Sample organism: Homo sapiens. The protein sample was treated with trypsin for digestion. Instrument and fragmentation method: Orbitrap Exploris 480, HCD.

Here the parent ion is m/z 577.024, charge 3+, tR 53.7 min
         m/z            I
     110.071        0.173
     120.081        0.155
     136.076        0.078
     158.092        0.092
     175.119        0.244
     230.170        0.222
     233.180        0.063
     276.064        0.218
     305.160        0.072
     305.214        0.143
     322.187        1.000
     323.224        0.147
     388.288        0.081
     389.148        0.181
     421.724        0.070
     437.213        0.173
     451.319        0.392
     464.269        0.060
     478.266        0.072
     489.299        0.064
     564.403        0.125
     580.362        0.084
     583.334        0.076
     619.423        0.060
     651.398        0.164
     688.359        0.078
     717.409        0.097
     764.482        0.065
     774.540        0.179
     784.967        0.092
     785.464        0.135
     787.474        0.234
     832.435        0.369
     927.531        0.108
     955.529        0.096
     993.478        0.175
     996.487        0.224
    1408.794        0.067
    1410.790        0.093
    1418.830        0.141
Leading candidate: (tmtpro)-DRQ(deam)HLPLIK(tmtpro)
Confidence: highly likely, 95%
Matched intensity: 24%
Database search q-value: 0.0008
Taxon: Homo sapiens
Observed mass: 1728.050 Da
Order taken from the database: D1-H4, P6-L7
Explained peaks:
mz,ion
451.319,y1
564.403,y2
774.540,y4
421.724,b4++
955.529,b5
478.266,b5++
583.334,b7++
688.359,b3-NH3
927.531,a5
110.071,immonium H
305.214,whole tag